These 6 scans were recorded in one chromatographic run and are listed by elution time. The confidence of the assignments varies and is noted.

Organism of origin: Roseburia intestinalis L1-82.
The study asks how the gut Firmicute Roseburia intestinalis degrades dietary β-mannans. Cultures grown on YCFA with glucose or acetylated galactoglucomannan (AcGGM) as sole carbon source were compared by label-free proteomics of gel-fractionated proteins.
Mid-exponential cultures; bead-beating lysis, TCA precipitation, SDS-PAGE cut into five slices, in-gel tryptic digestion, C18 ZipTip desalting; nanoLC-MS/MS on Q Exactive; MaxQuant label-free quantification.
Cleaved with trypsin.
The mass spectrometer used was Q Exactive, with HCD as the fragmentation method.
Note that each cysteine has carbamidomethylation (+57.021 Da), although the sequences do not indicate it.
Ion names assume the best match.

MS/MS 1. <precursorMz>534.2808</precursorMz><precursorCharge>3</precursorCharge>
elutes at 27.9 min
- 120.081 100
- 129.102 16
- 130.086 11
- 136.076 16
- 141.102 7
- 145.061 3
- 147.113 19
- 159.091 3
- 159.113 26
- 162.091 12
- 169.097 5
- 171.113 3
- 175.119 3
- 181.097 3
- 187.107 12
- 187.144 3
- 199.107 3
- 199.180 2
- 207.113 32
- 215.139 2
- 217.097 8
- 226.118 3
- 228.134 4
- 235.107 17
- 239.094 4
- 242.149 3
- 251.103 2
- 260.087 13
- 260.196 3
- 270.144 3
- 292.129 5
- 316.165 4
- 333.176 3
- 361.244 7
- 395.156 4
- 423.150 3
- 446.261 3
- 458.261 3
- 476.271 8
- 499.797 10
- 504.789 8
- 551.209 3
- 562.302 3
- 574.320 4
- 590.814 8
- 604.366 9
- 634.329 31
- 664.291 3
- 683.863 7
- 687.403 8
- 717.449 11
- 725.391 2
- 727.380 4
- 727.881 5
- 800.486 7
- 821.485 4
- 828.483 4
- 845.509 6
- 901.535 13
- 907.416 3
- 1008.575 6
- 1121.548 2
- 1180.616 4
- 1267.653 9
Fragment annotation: y(1) +R 175.12, y(10) 1180.62, y(10) 2+ 590.81, y(11) +S 1267.65, y(11) 2+ 634.33, y(12) 2+ +V 683.86, y(13) 2+ +S 727.38, b(2) +FS 235.11, b(2)-H2O 217.10, b(3)-H2O 316.17, a(2) 207.11, int. SV-CO 159.11, int. SV-H2O 169.10, int. SV 187.11, Imm-F 120.08, y(13) 2+ iso1 727.88
Likeliest peptide: FSVSESKVKSSLM[Oxidation]R
Reliability: 0.45
Other possibilities: -

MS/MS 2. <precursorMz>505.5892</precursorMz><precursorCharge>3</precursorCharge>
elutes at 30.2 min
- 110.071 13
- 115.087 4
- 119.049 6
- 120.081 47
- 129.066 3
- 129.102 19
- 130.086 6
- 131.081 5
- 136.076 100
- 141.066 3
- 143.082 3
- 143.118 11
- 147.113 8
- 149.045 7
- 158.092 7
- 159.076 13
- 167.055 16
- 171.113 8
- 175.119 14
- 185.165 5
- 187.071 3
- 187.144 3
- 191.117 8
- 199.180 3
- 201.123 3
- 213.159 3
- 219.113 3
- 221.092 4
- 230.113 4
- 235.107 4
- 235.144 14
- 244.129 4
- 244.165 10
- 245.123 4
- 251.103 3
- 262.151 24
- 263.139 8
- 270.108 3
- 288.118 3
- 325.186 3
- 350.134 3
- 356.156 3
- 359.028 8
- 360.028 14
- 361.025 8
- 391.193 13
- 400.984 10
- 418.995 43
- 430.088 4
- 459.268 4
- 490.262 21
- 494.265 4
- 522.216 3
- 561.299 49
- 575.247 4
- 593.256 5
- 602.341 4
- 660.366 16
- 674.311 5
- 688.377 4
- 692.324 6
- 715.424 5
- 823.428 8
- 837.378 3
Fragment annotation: none made
Likeliest peptide: unknown

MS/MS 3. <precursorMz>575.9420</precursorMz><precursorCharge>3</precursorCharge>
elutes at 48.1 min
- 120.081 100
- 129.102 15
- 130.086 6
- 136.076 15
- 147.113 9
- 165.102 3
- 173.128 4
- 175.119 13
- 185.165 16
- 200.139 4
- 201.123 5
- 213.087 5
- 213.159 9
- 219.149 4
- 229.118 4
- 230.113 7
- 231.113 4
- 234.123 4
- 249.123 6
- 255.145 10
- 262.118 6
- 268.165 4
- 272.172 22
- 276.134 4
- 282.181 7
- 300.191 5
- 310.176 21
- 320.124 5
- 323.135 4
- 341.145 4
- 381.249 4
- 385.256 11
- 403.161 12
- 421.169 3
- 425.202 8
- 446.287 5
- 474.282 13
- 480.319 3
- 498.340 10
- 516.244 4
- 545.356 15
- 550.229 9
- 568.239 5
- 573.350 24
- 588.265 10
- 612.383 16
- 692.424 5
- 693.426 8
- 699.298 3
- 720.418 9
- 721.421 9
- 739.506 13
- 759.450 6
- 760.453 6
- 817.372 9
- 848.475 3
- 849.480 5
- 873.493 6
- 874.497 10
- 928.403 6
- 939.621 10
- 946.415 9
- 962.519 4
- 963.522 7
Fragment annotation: none made
Likeliest peptide: not identified

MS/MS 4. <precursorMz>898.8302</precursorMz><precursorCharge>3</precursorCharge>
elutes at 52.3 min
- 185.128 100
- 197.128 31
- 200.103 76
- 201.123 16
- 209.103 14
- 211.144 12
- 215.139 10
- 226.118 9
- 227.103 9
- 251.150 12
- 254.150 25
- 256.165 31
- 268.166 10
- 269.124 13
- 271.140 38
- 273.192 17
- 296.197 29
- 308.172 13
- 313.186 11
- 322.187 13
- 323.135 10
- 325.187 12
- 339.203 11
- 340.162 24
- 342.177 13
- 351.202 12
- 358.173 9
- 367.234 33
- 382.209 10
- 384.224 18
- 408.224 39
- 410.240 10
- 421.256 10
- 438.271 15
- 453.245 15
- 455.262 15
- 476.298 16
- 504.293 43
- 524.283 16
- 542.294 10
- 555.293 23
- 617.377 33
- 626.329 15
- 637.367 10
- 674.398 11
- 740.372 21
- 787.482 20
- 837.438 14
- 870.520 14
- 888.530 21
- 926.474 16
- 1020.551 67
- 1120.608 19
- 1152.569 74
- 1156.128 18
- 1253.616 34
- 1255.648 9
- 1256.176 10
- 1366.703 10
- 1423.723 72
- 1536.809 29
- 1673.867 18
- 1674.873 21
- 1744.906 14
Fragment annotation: none made
Likeliest peptide: unassigned

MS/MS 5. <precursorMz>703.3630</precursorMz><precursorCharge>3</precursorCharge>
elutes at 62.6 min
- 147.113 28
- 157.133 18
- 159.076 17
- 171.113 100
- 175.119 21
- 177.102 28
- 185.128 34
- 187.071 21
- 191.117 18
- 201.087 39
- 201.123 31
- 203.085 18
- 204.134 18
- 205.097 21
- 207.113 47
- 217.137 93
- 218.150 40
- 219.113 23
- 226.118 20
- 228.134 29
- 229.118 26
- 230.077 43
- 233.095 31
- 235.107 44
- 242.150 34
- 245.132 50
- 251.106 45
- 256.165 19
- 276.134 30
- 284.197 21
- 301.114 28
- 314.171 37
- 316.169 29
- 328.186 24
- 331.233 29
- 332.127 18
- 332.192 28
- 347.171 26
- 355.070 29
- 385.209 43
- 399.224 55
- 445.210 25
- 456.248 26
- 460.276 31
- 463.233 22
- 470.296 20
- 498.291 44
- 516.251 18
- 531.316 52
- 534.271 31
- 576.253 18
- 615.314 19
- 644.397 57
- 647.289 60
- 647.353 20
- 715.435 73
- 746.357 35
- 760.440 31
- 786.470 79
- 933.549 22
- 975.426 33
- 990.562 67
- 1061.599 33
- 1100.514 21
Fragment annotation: none made
Likeliest peptide: no peptide assigned
A peptide near this m/z would explain some peaks: MLAEMAVNDAAGFAALAEIAK [z=3] - y(1) 147.11, y(2) 218.15, b(2) 245.13, b(3) 316.17, y(3) 331.23, b(4) 445.21, y(4) 460.28, y(5) 531.32, b(5) 576.25, y(6) 644.40, b(6) 647.29, y(7) 715.44, b(7) 746.36, y(8) 786.47, b(9) 975.43, y(10) 990.56, y(11) 1061.60

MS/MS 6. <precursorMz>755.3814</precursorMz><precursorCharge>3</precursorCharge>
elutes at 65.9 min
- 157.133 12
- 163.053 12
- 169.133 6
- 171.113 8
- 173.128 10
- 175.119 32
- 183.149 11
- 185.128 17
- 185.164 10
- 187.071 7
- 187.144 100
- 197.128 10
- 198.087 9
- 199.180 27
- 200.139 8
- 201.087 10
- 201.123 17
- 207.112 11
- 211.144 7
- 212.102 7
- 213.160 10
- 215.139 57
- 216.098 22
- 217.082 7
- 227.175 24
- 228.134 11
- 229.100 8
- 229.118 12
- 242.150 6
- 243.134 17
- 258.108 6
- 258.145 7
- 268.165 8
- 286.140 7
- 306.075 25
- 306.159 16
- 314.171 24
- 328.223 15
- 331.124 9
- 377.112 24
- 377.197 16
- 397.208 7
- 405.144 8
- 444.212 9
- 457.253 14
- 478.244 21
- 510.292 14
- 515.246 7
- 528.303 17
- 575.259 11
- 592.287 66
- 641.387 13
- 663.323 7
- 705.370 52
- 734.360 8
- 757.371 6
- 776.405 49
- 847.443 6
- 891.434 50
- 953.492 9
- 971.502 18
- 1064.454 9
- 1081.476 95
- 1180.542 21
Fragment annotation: none made
Likeliest peptide: no confident match